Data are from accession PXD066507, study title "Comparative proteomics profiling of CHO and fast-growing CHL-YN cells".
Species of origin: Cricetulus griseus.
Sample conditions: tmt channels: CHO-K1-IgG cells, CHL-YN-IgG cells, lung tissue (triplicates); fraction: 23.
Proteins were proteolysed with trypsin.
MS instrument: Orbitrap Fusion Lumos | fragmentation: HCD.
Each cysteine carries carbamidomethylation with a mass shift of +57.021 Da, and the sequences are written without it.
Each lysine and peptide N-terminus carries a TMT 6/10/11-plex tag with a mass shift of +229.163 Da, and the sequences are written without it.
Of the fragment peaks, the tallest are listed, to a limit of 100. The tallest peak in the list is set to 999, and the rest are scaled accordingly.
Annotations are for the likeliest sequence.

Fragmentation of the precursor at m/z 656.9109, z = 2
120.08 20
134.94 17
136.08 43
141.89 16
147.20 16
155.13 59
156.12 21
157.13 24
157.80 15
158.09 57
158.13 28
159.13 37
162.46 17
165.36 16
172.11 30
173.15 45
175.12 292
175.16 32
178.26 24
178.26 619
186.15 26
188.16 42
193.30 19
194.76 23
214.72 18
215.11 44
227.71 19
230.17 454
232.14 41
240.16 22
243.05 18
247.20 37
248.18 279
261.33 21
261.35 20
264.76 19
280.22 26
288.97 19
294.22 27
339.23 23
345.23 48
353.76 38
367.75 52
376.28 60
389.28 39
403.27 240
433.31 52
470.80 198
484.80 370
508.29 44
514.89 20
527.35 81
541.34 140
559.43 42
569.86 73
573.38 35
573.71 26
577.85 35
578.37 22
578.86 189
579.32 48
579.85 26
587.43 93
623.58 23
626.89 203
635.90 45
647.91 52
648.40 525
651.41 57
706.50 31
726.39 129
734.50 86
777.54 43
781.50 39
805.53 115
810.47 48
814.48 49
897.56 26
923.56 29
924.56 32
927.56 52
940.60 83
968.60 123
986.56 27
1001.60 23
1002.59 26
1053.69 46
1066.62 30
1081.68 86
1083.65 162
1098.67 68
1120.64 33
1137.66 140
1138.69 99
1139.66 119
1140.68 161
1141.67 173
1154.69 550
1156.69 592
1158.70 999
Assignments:
648.40: prec-NH3^2
230.17: cleaved tag
484.80: b4^2
175.12: y1
541.34: b5^2
726.39: y6
968.60: b4
805.53: b3
587.43: b1
1081.68: b5
734.50: b2
940.60: a4
569.86: b6^2
158.09: y1-NH3
647.91: prec-H2O^2
345.23: y3
579.32: y5
1053.69: a5
215.11: y2-NH3
508.29: y4
136.08: imm(Y)
777.54: a3
559.43: a1
232.14: y2
706.50: a2
120.08: imm(F)
Hits:
* KFAYLGR (0.99)
Mods: only the fixed ones
Chemical formula: C57[13C]8H103N13[15N]2O13
Calculated monoisotopic mass: 1311.8069 Da
Intensity explained: 32%
Backbone bonds with an ion: 6 of 6
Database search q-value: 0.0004
Residues the ladder does not order: none